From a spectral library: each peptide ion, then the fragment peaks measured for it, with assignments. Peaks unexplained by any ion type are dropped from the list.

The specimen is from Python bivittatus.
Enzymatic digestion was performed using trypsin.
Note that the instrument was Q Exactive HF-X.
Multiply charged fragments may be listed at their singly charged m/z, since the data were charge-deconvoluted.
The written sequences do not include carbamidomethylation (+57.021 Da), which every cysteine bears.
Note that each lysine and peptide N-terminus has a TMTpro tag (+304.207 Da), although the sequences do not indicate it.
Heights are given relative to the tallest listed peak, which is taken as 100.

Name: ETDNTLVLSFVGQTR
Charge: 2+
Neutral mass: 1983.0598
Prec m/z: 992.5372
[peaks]
175.119:47 y1
305.215:27 intact tag
406.262:19 a1
434.257:90 b1
461.247:31 y4
650.332:85 b3
707.384:21 y6
764.375:28 b4
794.416:51 y7
865.423:63 b5
907.500:33 y8
960.497:24 b6-H2O
978.507:84 b6
984.034:50 prec-NH3 2+
1006.569:50 y9
1077.575:100 b7
1190.661:36 b8
1220.700:34 y11
1259.684:23 b9-H2O
Posterior probability: 99%